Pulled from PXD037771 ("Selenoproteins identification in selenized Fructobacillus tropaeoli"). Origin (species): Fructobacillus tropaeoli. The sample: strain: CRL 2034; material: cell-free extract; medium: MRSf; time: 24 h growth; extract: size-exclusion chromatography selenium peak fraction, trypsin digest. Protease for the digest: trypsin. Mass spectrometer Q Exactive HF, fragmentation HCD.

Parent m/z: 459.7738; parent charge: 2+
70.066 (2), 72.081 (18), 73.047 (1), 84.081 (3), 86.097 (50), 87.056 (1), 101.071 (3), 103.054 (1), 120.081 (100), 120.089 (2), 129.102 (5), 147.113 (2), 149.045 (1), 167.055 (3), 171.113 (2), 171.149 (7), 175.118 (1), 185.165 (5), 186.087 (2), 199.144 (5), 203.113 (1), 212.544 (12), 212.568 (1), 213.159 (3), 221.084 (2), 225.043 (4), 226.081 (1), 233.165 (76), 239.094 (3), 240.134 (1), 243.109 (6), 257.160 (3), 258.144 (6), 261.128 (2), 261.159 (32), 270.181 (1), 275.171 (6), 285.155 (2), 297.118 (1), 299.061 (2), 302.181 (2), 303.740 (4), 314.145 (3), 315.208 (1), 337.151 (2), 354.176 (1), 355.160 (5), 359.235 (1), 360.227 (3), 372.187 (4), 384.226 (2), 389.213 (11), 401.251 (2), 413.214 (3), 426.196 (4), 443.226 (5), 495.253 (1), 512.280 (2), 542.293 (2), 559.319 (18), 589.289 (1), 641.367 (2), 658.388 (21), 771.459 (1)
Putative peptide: FLVVANQK (99%)
Formula: C43H71N11O11
Monoisotopic mass: 917.5335 Da
Precursor error: -0.4 ppm
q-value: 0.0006
Peaks accounted for:
72.081	Imm-V
84.081	Imm-K-17
86.097	Imm-L/I
87.056	Imm-N
101.071	Imm-Q
120.081	Imm-F
129.102	y1-18
147.113	y1
171.113	int. VA
171.149	int. VV-28
185.165	int. LV-28
186.087	int. AN
199.144	int. VV
213.159	int. LV
233.165	a2
243.109	int. NQ
257.160	y2-18
258.144	y2-17
261.159	b2
270.181	int. VVA
275.171	y2
285.155	int. VAN
314.145	int. ANQ
360.227	b3
372.187	y3-17
384.226	int. VVAN
389.213	y3
413.214	int. VANQ
443.226	y4-17
542.293	y5-17
559.319	y5
658.388	y6